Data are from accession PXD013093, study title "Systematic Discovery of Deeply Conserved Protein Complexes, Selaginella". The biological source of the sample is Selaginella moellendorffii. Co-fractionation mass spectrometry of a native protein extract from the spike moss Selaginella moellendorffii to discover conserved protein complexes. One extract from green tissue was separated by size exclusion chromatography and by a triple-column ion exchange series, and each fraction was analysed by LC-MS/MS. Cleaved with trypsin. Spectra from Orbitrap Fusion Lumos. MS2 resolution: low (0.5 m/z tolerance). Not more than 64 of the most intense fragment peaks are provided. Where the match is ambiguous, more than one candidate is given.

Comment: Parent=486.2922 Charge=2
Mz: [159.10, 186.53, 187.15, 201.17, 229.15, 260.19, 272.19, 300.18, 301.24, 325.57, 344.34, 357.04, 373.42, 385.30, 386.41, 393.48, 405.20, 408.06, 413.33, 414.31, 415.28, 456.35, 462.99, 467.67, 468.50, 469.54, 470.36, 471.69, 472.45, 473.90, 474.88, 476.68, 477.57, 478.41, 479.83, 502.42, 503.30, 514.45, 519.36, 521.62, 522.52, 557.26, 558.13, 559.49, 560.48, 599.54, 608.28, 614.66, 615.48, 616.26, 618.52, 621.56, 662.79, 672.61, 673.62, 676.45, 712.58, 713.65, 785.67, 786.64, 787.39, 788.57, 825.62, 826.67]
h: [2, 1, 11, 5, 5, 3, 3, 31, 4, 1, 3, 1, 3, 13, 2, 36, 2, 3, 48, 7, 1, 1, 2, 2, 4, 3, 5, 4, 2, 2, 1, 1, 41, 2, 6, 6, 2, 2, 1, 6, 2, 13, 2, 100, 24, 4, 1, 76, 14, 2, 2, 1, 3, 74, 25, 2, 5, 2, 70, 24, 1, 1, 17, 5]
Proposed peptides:
- GELIGEILK	99%
Modified residues: none | Theoretical neutral mass: 970.5699 Da | Intensity explained: 73% | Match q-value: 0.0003 | Order not shown by the fragments: G1-E2
Interpreted peaks:
a2: 159.10
b2: 187.15
y2: 260.19
a3: 272.19
b3: 300.18
y3: 373.42
y7^2: 393.48
b4: 413.33
b4 M+1: 414.31
b5: 470.36
parent-18^2: 477.57
y4: 502.42
y4 M+1: 503.30
y5: 559.49
y5 M+1: 560.48
b6: 599.54
y6: 672.61
y6 M+1: 673.62
b7: 712.58
b7 M+1: 713.65
y7: 785.67
y7 M+1: 786.64
b8: 825.62
b8 M+1: 826.67